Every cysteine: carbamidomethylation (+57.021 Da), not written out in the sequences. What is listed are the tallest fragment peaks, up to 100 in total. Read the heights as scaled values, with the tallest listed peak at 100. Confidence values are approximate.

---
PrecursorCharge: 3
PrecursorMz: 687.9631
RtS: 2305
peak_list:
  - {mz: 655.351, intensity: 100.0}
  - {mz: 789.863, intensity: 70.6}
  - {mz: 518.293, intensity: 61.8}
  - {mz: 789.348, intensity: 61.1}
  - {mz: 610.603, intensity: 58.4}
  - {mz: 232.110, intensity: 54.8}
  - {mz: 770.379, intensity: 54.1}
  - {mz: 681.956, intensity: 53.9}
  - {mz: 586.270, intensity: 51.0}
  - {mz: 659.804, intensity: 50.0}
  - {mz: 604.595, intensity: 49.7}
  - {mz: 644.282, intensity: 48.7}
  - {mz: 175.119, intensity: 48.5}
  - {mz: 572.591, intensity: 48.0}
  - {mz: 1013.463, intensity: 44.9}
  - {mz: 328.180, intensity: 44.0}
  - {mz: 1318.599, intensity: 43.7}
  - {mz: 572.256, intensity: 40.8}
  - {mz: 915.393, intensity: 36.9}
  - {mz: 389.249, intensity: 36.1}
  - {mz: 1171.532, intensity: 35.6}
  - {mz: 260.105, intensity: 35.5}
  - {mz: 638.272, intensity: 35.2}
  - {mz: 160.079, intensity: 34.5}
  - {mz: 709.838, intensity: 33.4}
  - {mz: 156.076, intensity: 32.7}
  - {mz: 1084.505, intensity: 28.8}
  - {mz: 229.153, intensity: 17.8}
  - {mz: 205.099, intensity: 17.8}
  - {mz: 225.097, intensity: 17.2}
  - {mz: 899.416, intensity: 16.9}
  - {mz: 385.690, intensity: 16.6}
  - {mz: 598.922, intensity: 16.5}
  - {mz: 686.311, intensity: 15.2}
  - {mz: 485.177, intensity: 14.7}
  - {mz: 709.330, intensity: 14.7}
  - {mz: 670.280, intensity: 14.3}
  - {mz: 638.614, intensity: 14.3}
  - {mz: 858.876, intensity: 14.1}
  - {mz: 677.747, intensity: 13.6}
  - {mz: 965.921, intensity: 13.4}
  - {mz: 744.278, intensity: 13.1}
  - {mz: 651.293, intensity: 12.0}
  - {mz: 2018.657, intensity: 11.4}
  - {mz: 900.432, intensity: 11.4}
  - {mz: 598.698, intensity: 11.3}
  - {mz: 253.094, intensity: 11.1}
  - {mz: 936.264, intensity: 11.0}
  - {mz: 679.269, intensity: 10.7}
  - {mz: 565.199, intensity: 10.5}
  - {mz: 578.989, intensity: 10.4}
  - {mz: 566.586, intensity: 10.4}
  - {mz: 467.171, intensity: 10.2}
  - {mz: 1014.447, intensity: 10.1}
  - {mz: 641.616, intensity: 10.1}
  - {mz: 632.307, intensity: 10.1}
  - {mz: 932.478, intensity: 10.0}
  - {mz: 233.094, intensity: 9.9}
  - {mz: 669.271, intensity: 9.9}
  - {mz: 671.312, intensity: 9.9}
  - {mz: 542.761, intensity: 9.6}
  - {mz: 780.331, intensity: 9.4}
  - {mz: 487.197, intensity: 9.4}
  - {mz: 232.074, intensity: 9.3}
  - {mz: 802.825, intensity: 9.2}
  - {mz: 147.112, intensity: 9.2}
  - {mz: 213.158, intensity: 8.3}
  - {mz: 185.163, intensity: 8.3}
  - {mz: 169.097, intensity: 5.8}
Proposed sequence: MTN[Deamidated]HCVFSANEDHETIR
Confidence: very strong
PTMs: deamidation on N3
Formula: C84H128N26O31S2
Calculated monoisotopic mass: 2060.8680 Da
Precursor mass error: -0.3 ppm
Cleavages seen: 15 of 16
Taxon: Homo sapiens
Neutral mass: 2060.867 Da
Order not fixed by the main ion series: T15-I16
Matched peaks: y5 at 655.35 | y4 at 518.29 | y13^2+ at 789.35 | y15^3+ at 610.60 | int CV-CO at 232.11 | y6 at 770.38 | prec-H2O^3+ at 681.96 | y10^2+ at 586.27 | y11^2+ at 659.80 | y16^3+ at 644.28 | y1 at 175.12 | y14^3+ M+1 at 572.59 | y8 at 1013.46 | y5^2+ at 328.18 | y11 at 1318.60 | y14^3+ at 572.26 | y15^2+ at 915.39 | y3 at 389.25 | y10 at 1171.53 | int CV at 260.11 | y9 at 1084.51 | a2 at 205.10 | int N[Deamidated]H-CO at 225.10 | y7 at 899.42 | y6^2+ at 385.69 | b4 at 485.18 | y12^2+ at 709.33 | y16^2+ at 965.92 | b6 at 744.28 | y11-NH3^2+ at 651.29 | int N[Deamidated]H at 253.09 | b4-H2O at 467.17 | b2 at 233.09 | y9^2+ at 542.76

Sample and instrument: The sample material stems from Homo sapiens. Experimental condition: strain: K562; treatment: none (nuclear proteome); extract: nuclear extract, FASP digest; method: label-free, SAX fractionation; fraction: SAX pH 5. Enzymatic digestion was performed using trypsin. Tandem mass spectra were obtained by HCD.